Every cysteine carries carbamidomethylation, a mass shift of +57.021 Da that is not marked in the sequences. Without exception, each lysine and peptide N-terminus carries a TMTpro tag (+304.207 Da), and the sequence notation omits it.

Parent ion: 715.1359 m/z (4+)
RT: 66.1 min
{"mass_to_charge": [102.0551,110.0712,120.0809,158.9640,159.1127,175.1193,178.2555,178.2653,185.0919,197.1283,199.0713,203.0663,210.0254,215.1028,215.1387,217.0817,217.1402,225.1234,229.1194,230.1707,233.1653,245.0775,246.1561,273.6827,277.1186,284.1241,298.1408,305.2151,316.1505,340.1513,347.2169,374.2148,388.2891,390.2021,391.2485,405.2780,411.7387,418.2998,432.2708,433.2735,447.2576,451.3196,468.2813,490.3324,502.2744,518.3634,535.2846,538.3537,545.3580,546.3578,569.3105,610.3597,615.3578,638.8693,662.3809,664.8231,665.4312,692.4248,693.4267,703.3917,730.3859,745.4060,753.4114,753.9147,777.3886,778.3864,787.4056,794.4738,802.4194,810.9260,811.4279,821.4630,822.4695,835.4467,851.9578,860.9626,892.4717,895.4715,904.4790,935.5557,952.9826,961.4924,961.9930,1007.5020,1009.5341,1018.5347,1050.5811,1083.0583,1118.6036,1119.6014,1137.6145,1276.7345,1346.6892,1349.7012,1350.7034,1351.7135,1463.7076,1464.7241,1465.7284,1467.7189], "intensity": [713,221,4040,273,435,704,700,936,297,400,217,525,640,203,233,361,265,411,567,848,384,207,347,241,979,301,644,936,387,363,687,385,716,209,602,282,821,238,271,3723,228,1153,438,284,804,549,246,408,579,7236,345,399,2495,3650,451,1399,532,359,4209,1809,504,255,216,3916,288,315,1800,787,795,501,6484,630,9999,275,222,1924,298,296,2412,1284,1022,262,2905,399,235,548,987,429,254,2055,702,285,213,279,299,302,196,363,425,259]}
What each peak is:
175.1193  y1+ +R
246.1561  y2+ +A
374.2148  y3+ +Q
502.2744  y4+ +Q
615.3578  y5+ +I
730.3859  y6+ +D
787.4056  y7+ +G
610.3597  y8++ +K
1276.7345  y9+ +G
638.8693  y9++
703.3917  y10++ +E
753.9147  y11++ +T
811.4279  y12++ +D
860.9626  y13++ +V
904.4790  y14++ +S
961.9930  y15++ +D
1018.5347  y16++ +I
1083.0583  y17++ +E
433.2735  b1+ +Q
546.3578  b2+ +L
693.4267  b3+ +F
822.4695  b4+ +E
935.5557  b5+ +I
1050.5811  b6+ +D
1137.6145  b7+ +S
1351.7135  b9+ +VD
745.4060  y11-NH3++
802.4194  y12-H2O++
851.9578  y13-H2O++
895.4715  y14-H2O++
952.9826  y15-H2O++
1009.5341  y16-H2O++
1119.6014  b7-H2O+
405.2780  a1+
518.3634  a2+
665.4312  a3+
794.4738  a4+
199.0713  int. DT-H2O
203.0663  int. DS
215.1028  int. VD
217.0817  int. DT
229.1194  int. ID
277.1186  int. FE
298.1408  int. IDS-H2O
316.1505  int. IDS
390.2021  int. LFE
490.3324  int. GK
662.3809  int. GKGD
102.0551  imm(E)
120.0809  imm(F)
305.2151  whole tag
Sequences that fit:
1. QLFEIDSVDTEGKGDIQQAR 0.99
Intensity explained: 79% | Bonds covered: 19 of 19 | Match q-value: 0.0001 | Source protein: BAG family molecular chaperone regulator 5 (Bag5, Q8CI32) | Residues: 49-68 | Neutral mass: 2856.514 Da

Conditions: The sample was obtained from Mus musculus. Recorded for this sample: material: heart. Cleaved with trypsin. Instrument: Orbitrap Fusion Lumos; fragmentation: HCD.